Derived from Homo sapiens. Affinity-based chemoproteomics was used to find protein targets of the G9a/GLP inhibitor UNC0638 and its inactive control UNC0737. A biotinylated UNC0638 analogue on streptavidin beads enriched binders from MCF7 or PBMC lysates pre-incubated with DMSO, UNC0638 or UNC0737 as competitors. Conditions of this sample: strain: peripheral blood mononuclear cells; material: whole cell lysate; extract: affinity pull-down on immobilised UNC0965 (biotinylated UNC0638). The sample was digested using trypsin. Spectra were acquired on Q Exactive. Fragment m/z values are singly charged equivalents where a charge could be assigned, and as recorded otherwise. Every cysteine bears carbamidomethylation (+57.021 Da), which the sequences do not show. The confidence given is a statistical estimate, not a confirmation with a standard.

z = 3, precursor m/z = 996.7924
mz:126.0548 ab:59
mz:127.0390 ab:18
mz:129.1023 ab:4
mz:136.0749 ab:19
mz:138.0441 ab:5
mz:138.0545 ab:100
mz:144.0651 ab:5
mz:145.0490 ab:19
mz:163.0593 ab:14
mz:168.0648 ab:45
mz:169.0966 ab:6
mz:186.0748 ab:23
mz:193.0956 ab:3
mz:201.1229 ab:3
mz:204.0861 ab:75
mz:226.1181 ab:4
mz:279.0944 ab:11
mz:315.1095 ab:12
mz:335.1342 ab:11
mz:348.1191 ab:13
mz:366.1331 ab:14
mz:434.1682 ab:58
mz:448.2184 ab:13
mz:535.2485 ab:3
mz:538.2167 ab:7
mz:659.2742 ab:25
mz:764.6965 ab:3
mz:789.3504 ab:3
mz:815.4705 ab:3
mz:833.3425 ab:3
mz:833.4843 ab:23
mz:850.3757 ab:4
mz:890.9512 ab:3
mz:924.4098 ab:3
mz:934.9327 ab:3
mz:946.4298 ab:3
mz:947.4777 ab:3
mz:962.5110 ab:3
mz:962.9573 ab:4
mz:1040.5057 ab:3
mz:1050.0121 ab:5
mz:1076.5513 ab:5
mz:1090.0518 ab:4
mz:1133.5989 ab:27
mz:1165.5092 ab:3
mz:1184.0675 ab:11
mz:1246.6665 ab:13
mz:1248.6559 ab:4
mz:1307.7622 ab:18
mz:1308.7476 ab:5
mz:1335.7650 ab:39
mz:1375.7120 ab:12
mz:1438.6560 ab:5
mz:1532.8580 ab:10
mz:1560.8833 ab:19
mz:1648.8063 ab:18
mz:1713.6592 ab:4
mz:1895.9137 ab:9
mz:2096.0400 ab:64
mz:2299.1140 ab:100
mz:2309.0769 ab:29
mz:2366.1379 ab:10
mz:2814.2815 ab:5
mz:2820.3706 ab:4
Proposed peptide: GYN(HexNAc2Hex3)ISWELGNEPNSFLKK, probability 90%
Formula: C130H198N26O54; Cleavages seen: 7 of 17; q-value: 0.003; Source protein: Heparanase (HPSE, Q9Y251); Position in protein: 215-232; Species: Homo sapiens; Precursor neutral mass: 2987.355 Da
Fragment annotation:
129.1023 y1-H2O
136.0749 imm. Y
138.0545 oxonium HexNAc fragment
144.0651 oxonium HexNAc fragment
168.0648 oxonium HexNAc-2H2O
186.0748 oxonium HexNAc-H2O
193.0956 a2
201.1229 IS internal
204.0861 oxonium HexNAc
335.1342 b3
366.1331 oxonium HexHexNAc
448.2184 b4
535.2485 b5
815.4705 y7-H2O
833.3425 b7-NH3
833.4843 y7
850.3757 b7
946.4298 b8-NH3
1133.5989 y10
1246.6665 y11
1375.7120 y12
1648.8063 y14
2096.0400 Y0
2299.1140 Y1